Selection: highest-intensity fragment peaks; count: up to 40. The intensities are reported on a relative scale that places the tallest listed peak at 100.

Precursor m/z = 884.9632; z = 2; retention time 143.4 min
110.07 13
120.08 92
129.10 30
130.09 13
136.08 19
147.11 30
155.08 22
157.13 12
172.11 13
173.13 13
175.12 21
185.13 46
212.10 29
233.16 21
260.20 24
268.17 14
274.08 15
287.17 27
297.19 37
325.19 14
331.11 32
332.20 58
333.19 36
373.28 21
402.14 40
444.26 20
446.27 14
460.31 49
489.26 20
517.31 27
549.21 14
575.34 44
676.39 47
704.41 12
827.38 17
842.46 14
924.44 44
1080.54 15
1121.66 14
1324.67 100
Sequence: GPGLFFILPC[+47.9847]TDSLIK
Match probability: 90%
Calculated monoisotopic mass: 1767.9117 Da; Mass error: +0.1 ppm; Matched intensity: 46%; Bonds covered: 11 of 15; Protein: Stomatin (Stom, P54116); Residues: 78-93; Organism: Mus musculus; Observed mass: 1767.912 Da; Residues whose order the peaks leave open: G1-P2, F5-L8
Annotation: immonium F at 120.08, y1-H2O+ at 129.10, y1-NH3+ at 130.09, y1+ at 147.11, b2+ at 155.08, b3+ at 212.10, y2+ at 260.20, int. PGL at 268.17, a4+ at 297.19, b4+ at 325.19, y3+ at 373.28, y4+ at 460.31, y5+ at 575.34, y6+ at 676.39, y7+ at 827.38, y8+ at 924.44

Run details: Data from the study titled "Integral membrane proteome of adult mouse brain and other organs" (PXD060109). Material from Mus musculus was analysed. Sample details: genotype: wild type; material: heart; extract: integral membrane fraction (carbonate-extracted); time: adult. Proteolytic enzyme: trypsin.